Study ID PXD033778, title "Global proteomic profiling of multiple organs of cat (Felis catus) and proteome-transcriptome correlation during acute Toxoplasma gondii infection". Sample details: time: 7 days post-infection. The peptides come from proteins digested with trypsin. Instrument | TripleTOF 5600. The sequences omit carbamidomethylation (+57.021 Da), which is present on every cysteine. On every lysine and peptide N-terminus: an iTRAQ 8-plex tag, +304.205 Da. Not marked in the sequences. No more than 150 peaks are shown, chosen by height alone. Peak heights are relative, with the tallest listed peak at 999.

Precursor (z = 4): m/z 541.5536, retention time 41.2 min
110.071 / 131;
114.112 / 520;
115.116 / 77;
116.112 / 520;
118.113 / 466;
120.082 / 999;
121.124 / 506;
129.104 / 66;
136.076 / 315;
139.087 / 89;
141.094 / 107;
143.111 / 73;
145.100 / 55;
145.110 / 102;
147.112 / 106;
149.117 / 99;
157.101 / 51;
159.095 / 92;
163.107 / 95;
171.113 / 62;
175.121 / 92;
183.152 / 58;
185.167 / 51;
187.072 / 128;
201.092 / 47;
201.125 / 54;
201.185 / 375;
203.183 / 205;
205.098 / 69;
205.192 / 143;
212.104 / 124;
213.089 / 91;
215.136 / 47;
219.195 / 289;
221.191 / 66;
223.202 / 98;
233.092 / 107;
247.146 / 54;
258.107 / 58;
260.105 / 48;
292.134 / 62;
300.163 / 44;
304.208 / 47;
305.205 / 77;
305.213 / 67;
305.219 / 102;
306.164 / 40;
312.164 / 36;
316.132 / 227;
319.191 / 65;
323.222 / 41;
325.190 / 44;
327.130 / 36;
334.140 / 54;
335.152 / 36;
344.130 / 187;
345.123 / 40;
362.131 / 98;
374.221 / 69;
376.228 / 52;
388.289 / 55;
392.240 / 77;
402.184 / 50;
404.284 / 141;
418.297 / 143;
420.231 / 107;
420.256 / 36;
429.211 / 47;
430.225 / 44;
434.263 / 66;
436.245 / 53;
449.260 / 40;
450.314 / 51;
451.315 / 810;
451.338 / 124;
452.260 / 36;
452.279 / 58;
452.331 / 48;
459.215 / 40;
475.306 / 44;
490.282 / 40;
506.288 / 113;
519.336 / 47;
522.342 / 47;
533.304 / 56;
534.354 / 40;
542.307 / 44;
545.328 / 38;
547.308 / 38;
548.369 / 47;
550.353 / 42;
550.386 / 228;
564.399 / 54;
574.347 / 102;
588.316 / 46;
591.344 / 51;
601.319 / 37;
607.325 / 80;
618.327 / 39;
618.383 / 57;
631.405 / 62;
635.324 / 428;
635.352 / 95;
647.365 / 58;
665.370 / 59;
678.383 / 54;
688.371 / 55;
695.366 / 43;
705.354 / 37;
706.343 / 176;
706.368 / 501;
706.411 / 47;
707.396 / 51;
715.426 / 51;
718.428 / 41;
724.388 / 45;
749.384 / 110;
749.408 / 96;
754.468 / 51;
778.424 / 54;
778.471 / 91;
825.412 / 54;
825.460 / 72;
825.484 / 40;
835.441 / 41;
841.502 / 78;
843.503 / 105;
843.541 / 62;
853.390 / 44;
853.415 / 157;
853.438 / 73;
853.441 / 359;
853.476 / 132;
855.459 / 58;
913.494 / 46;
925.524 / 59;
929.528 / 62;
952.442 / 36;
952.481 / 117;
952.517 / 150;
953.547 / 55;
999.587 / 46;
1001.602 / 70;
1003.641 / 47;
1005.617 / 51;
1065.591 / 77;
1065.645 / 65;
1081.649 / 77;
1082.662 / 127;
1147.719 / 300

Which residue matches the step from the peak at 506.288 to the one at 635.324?
Difference 129.036, in line with glutamate (E) (residue mass 129.043).

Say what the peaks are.
- y1, 451.315
- y2, 550.386
- y4, 754.468
- y5, 841.502
- b1, 392.240
- b2, 449.260
- b3, 506.288
- b4, 635.324
- b5, 706.368
- b6, 853.438
- b7, 952.517
- b8, 1065.591
- y10-NH3++, 647.365
- internal GEA, 258.107
- intact tag, 305.213
- reporter, 114.112
- reporter, 115.116
- reporter, 116.112
- reporter, 118.113

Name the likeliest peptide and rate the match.
SGGEAFVLGEASGFVK
Assignment confidence: confident, 99%

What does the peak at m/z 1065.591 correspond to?
The ion observed at m/z 1065.591 is b8. It represents the first 8 residues (SGGEAFVL), charge 1+.

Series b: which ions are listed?
b1, b2, b3, b4, b5, b6, b7 and b8.

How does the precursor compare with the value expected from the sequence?
Since the calculated m/z is 541.5531, the error works out to +0.9 ppm.

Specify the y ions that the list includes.
y1, y2, y4 and y5.